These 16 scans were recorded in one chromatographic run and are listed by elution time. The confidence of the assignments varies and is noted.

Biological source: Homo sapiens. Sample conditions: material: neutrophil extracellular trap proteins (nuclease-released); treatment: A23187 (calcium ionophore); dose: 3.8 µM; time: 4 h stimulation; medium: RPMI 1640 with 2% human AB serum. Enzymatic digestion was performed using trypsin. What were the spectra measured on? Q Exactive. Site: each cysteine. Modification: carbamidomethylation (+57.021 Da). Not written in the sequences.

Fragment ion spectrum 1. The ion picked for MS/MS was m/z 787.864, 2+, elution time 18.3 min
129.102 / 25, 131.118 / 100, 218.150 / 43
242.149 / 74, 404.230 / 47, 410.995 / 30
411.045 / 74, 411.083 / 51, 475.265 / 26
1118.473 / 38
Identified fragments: 218.150 y2; 404.230 y3; 475.265 y4; 1118.473 y10; 242.149 b2; 129.102 y1-H2O
Proposed peptide: LQNTDGNNNEAWAK (prob. 45%); or IQNTDGNNNEAWAK (prob. 45%)
The I/L forms fit the peaks equally well.

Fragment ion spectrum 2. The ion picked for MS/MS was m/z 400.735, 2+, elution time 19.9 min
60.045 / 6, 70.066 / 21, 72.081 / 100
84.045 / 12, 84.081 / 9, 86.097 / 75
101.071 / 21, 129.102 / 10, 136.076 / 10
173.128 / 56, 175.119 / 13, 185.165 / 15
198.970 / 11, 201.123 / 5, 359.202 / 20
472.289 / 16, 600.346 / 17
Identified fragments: 175.119 y1; 359.202 y3; 472.289 y4; 600.346 y5; 201.123 b2; 60.045 a1; 173.128 a2; 70.066 imm(P); 84.045 imm(Q-NH3); 86.097 imm(L/I); 101.071 imm(Q)
Proposed peptide: SLQLPSR (prob. 95%)
Bonds covered: 4 of 6
Specificity: one end was not made by the enzyme
Residues the ladder does not order: S1-L2, P5-S6

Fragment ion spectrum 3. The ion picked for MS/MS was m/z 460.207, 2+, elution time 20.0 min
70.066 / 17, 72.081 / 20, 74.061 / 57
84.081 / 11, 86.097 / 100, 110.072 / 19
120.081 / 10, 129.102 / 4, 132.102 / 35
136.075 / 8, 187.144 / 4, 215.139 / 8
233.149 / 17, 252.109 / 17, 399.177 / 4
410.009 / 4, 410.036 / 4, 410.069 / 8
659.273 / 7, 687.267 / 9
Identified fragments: 132.102 y1; 233.149 y2; 252.109 b3; 399.177 b4; 687.267 b7; 215.139 y2-H2O; 659.273 a7; 74.061 imm(T); 86.097 imm(L/I); 110.072 imm(H); 120.081 imm(F)
Proposed peptide: GGHFCGATL (prob. 99%)
Bonds covered: 4 of 8
Specificity: one end was not made by the enzyme
Residues the ladder does not order: G1-H3, C5-A7

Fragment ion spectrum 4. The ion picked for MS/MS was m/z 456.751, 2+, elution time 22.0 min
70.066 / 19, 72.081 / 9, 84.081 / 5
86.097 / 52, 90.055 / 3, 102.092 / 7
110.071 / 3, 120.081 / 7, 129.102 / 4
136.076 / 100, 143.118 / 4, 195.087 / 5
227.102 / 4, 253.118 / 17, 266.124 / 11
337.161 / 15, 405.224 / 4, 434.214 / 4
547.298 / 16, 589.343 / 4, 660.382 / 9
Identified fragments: 90.055 y1; 253.118 y2; 195.087 b2; 266.124 b3; 337.161 b4; 434.214 b5; 547.298 b6; 660.382 b7; 70.066 imm(P); 86.097 imm(L/I); 110.071 imm(H); 136.076 imm(Y)
Proposed peptide: GHAAPILYA (prob. 99%)
Bonds covered: 7 of 8
Specificity: one end was not made by the enzyme
Residues the ladder does not order: G1-H2

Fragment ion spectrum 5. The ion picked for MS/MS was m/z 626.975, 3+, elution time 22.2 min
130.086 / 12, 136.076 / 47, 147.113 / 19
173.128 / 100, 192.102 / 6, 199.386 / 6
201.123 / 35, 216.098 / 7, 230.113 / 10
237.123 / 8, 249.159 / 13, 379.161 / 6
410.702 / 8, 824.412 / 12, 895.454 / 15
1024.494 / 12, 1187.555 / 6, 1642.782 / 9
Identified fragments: 147.113 y1; 824.412 y7; 895.454 y8; 1024.494 y9; 1187.555 y10; 201.123 b2; 130.086 y1-NH3; 173.128 a2; 216.098 internal TN; 379.161 internal YTN; 136.076 imm(Y)
Proposed peptide: SLIYTNYEAGKDDYVK (prob. 90%)
Bonds covered: 6 of 15
Specificity: one end was not made by the enzyme
Residues the ladder does not order: S1-L2, I3-N6, G10-V15

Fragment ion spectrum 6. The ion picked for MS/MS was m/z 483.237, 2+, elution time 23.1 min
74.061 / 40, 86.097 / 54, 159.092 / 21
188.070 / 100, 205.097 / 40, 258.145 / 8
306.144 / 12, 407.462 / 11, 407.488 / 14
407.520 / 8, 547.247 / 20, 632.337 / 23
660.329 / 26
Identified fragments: 205.097 y1; 306.144 y2; 547.247 b5; 660.329 b6; 632.337 a6; 74.061 imm(T); 86.097 imm(L/I); 159.092 imm(W)
Proposed peptide: RSDTSLTW (prob. 85%)
Bonds covered: 3 of 7
Specificity: one end was not made by the enzyme
Residues the ladder does not order: R1-S5

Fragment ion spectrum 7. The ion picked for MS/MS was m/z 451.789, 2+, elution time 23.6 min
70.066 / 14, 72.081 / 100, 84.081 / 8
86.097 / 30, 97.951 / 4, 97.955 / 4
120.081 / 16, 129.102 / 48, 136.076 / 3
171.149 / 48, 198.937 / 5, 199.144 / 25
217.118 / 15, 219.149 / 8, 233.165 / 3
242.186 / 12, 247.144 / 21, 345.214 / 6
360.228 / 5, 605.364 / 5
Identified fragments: 217.118 y2; 345.214 y3; 605.364 y5; 199.144 b2; 171.149 a2; 219.149 internal VF-CO; 242.186 internal IK; 247.144 internal VF; 360.228 internal VFI; 70.066 imm(P); 72.081 imm(V); 84.081 imm(K-NH3); 86.097 imm(L/I); 120.081 imm(F)
Proposed peptide: VVVFIKPT (prob. 98%)
Bonds covered: 4 of 7
Specificity: one end was not made by the enzyme
Residues the ladder does not order: F4-I5, P7-T8

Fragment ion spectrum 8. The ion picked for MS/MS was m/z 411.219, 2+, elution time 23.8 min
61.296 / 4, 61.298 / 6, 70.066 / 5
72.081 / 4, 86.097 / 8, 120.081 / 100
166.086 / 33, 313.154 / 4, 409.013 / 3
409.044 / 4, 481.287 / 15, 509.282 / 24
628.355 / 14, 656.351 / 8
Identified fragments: 166.086 y1; 313.154 y2; 509.282 b5; 656.351 b6; 481.287 a5; 628.355 a6; 70.066 imm(P); 120.081 imm(F)
Proposed peptide: RPPSAFF (prob. 30%)

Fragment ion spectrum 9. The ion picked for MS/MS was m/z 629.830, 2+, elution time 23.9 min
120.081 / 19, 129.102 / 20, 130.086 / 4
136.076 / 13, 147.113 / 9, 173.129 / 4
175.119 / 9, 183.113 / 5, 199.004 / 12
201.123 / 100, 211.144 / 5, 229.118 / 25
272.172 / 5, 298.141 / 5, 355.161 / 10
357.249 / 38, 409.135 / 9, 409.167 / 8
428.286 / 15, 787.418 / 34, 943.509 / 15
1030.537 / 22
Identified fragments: 147.113 y1; 357.249 y3; 428.286 y4; 787.418 y7; 943.509 y9; 1030.537 y10; 229.118 b2; 129.102 y1-H2O; 130.086 y1-NH3; 298.141 b3-H2O; 355.161 b4-H2O; 201.123 a2; 211.144 internal PL
Proposed peptide: DLSGVTEEAPLK (prob. 99%)
Bonds covered: 6 of 11
Specificity: one end was not made by the enzyme
Residues the ladder does not order: D1-L2, G4-V5, T6-E8, P10-L11

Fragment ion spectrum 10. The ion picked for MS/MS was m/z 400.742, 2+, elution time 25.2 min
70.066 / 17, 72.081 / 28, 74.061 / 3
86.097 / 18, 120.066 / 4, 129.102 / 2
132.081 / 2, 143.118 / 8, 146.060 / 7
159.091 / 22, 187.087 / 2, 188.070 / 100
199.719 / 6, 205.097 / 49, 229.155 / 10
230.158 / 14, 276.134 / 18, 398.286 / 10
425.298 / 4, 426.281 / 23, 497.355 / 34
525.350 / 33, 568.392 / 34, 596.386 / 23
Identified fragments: 205.097 y1; 276.134 y2; 426.281 b4; 525.350 b5; 596.386 b6; 187.087 y1-H2O; 398.286 a4; 497.355 a5; 568.392 a6; 72.081 imm(V); 86.097 imm(L/I); 159.091 imm(W)
Proposed peptide: RVGIVAW (prob. 90%)
Bonds covered: 3 of 6
Specificity: one end was not made by the enzyme
Residues the ladder does not order: R1-I4

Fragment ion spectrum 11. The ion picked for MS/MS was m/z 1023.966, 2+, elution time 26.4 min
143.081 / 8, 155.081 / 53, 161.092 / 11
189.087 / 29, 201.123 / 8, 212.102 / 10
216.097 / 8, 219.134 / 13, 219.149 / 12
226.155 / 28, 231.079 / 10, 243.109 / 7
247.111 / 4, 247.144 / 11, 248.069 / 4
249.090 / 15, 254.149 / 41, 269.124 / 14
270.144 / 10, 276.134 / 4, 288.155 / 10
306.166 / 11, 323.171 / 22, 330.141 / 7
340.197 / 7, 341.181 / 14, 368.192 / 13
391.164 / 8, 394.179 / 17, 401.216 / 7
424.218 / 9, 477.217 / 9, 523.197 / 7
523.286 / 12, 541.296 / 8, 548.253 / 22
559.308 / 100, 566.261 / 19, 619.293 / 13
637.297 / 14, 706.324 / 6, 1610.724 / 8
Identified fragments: 219.134 y2; 306.166 y3; 559.308 y6; 247.144 b2; 394.179 b3; 566.261 b5; 637.297 b6; 201.123 y2-H2O; 288.155 y3-H2O; 541.296 y6-H2O; 477.217 b4-H2O; 548.253 b5-H2O; 619.293 b6-H2O; 706.324 b7-H2O; 219.149 a2; 143.081 internal AA; 155.081 internal PG; 161.092 internal ST-CO; 189.087 internal ST; 212.102 internal NP; 216.097 internal QS; 231.079 internal M(+15.99)T-H2O; 243.109 internal QN; 247.111 internal VM(+15.99); 248.069 internal SC; 249.090 internal M(+15.99)T; 254.149 internal PGV; 269.124 internal NPG; 276.134 internal FQ; 330.141 internal SQN; 341.181 internal PGVS; 368.192 internal NPGV; 391.164 internal M(+15.99)TAA; 523.197 internal SCFQ
Proposed peptide: FVM(+15.99)TAASCFQSQNPGVSTV (prob. 90%)
Bonds covered: 7 of 18
Specificity: one end was not made by the enzyme
Residues the ladder does not order: F1-V2, T4-A5, S7-N13, P14-V16, T18-V19

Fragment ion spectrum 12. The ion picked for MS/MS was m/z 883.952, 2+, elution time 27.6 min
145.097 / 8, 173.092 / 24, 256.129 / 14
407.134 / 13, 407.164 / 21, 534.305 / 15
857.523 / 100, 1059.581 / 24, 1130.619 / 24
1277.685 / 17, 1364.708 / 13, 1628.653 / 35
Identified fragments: 534.305 y4; 857.523 y7; 1059.581 y9; 1130.619 y10; 1277.685 y11; 1364.708 y12; 173.092 b2; 256.129 b3-H2O; 145.097 a2
Proposed peptide: TATESFASDPILYRPV (prob. 90%)
Bonds covered: 7 of 15
Specificity: one end was not made by the enzyme
Residues the ladder does not order: T1-A2, T3-E4, S8-D9, P10-L12, Y13-V16

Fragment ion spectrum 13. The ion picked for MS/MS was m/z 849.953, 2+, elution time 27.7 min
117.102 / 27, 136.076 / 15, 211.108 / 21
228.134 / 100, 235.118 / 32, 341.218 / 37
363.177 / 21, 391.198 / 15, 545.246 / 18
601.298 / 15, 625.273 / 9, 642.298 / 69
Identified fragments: 545.246 y4; 642.298 y5; 228.134 b2; 341.218 b3; 625.273 y5-NH3; 211.108 b2-NH3; 601.298 b5-NH3; 235.118 internal PH; 363.177 internal QPH; 391.198 internal LYN; 136.076 imm(Y)
Proposed peptide: VQLYNVVLQPHQNF (prob. 90%)
Bonds covered: 4 of 13
Specificity: one end was not made by the enzyme
Residues the ladder does not order: V1-Q2, Y4-Q9, H11-F14

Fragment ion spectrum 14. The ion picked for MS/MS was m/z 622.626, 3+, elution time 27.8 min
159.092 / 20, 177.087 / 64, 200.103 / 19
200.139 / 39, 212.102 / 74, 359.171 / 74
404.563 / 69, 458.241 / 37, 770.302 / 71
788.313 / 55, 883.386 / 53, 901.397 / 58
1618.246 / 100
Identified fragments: 177.087 y2; 788.313 b8; 901.397 b9; 770.302 b8-H2O; 883.386 b9-H2O; 212.102 internal PN; 359.171 internal PNF; 458.241 internal PNFV
Proposed peptide: GGHFCGATLIAPNFVM(+15.99)SA (prob. 55%)

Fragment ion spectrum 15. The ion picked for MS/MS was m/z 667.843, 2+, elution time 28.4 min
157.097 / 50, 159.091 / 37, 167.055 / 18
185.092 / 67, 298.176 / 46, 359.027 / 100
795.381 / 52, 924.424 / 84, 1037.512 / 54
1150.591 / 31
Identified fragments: 795.381 y6; 924.424 y7; 1037.512 y8; 1150.591 y9; 185.092 b2; 298.176 b3; 157.097 a2
Proposed peptide: SPLLEACEFLR (prob. 90%)
Bonds covered: 4 of 10
Specificity: one end was not made by the enzyme
Residues the ladder does not order: S1-P2, A6-R11

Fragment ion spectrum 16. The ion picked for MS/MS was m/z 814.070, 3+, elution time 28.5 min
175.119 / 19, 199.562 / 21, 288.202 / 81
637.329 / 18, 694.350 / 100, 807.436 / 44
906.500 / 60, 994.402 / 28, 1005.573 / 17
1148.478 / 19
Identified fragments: 175.119 y1; 288.202 y2; 637.329 y5; 694.350 y6; 807.436 y7; 906.500 y8; 1005.573 y9; 994.402 b9; 1148.478 b11
Proposed peptide: AASCFQSQNPGVSTVVLGAYDLR (prob. 90%)
Bonds covered: 9 of 22
Specificity: one end was not made by the enzyme
Residues the ladder does not order: A1-N9, P10-G11, V12-T14, A19-D21